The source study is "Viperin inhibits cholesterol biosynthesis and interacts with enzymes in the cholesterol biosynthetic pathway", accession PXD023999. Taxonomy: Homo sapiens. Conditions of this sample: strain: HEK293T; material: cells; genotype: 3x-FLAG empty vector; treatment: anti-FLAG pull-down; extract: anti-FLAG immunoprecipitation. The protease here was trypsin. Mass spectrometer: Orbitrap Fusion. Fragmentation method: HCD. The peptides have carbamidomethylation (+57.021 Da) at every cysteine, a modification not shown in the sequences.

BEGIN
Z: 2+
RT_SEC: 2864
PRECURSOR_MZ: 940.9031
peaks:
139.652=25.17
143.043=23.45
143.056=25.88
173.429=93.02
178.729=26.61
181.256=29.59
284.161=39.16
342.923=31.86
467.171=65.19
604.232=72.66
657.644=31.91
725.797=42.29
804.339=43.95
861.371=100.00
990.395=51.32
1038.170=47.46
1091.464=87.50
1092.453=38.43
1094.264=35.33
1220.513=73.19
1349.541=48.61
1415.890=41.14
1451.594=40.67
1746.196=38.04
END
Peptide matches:
1. ISTETEETEGSLHCCK - confident, 99%
Monoisotopic mass: 1879.7928 Da; Intensity explained: 54%; Backbone bonds with an ion: 9 of 15; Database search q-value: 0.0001; Neutral mass: 1879.792 Da
Identified fragments: {"467.171": "y3", "604.232": "y4", "804.339": "y6", "861.371": "y7", "990.395": "y8", "1091.464": "y9", "1220.513": "y10", "1349.541": "y11", "725.797": "y12++", "284.161": "b3-H2O"}